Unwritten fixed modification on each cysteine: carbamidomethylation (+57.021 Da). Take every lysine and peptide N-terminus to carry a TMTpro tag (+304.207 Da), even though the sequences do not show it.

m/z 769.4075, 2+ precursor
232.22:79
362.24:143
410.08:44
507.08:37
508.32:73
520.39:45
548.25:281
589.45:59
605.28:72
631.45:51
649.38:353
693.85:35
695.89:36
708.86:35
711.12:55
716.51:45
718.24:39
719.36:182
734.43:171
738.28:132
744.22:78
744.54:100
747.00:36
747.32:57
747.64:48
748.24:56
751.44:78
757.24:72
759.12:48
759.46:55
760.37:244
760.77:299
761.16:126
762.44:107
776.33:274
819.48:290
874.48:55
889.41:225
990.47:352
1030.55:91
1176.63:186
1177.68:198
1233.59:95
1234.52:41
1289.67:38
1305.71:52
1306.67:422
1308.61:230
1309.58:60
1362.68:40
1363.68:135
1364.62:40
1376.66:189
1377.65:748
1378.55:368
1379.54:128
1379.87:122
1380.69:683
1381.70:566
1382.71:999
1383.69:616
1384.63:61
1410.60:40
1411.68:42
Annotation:
mz,ion
232.22,y2
362.24,b1
508.32,y4
520.39,a2
548.25,b2
605.28,y5-17
631.45,b3-18
649.38,b3
719.36,y6
734.43,a4
744.54,b4-18
759.46,y7-17
760.37,p-18(2+)
762.44,b4
776.33,y7
819.48,b5
889.41,y8
990.47,y9
1030.55,b7
1176.63,y10
1177.68,b8
1289.67,b9-17
1306.67,b9
1363.68,b10
1364.62,b10 M+1
Call: GWTLGPNFEGR
Conf.: high
Modified residues: only the fixed ones
Elemental formula: C64[13C]7H105N17[15N]2O19
Precursor error: -0.3 ppm
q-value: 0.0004
Neutral mass: 1536.800 Da
Order not shown by the fragments: P6-N7

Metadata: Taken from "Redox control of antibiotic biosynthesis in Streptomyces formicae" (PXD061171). This sample is of Streptomyces formicae origin. Recorded for this sample: material: whole-cell biomass; medium: SFM agar; time: 5 days growth. The protease here was trypsin. MS/MS on Orbitrap Eclipse, fragmentation by CID. Fragment masses are of low resolution, good to about 0.5 m/z.